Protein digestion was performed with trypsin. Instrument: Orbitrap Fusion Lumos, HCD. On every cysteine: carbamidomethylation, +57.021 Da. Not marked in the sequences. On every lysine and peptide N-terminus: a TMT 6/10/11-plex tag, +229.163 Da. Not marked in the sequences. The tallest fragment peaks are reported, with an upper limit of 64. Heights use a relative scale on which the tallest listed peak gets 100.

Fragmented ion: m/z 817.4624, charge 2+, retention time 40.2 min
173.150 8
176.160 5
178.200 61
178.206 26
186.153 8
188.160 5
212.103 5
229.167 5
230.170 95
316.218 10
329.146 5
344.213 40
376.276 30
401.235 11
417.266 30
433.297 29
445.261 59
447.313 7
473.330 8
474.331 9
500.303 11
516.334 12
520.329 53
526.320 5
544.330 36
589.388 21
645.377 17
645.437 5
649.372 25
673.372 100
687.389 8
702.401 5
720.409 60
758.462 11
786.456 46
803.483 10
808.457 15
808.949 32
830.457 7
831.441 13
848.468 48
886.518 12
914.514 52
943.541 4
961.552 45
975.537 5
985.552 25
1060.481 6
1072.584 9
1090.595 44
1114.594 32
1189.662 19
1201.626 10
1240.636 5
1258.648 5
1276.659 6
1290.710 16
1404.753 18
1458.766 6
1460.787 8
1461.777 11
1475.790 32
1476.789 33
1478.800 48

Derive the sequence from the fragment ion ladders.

Charge 2+ and m/z 817.4624 put the neutral mass of the precursor at 1632.910 Da.

Reading from the C-terminal end, the y series starts at water plus a proton (19.018):
y1 376.276: +357.258 = K(+229.16)
y2 433.297: +57.021 = G
y3 520.329: +87.032 = S
y4 649.372: +129.043 = E
y5 720.409: +71.037 = A
y6 848.468: +128.059 = Q
y7 961.552: +113.084 = L/I
y8 1090.595: +129.043 = E
y9 1189.662: +99.067 = V
y10 1290.710: +101.048 = T
Subtracting the last y ion from MH+: 343.21 = N with the terminal +229.16

b series read N-terminus first; origin at a proton (1.007):
b1 344.213: +343.206 = N with the terminal +229.16
b2 445.261: +101.048 = T
b3 544.330: +99.069 = V
b4 673.372: +129.042 = E
b5 786.456: +113.084 = L/I
b6 914.514: +128.058 = Q
b7 985.552: +71.038 = A
b8 1114.594: +129.042 = E
b9 1201.626: +87.032 = S
b10 1258.648: +57.022 = G
Subtracting water and the last b ion from MH+: 357.26 = K(+229.16)

With a calculated mass of 1632.909 Da, NTVELQAESGK is the matched peptide. The ladders do not distinguish L from I.

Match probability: 0.99
Ions assigned: 673.372 [b4], 230.170 [cleaved tag], 720.409 [y5], 445.261 [b2], 520.329 [y3], 914.514 [b6], 848.468 [y6], 786.456 [b5], 961.552 [y7], 1090.595 [y8], 344.213 [b1], 544.330 [b3], 1114.594 [b8], 808.949 [p-NH3²⁺], 376.276 [y1], 417.266 [a2], 433.297 [y2], 649.372 [y4], 985.552 [b7], 1189.662 [y9], 645.377 [a4], 1290.710 [y10], 808.457 [p-H2O²⁺], 831.441 [y6-NH3], 886.518 [a6], 516.334 [a3], 758.462 [a5], 1201.626 [b9], 316.218 [a1], 1072.584 [y8-H2O], 830.457 [y6-H2O], 526.320 [b3-H2O], 329.146 [int. QAE], 1240.636 [b10-H2O], 1258.648 [b10], 702.401 [y5-H2O], 943.541 [y7-H2O]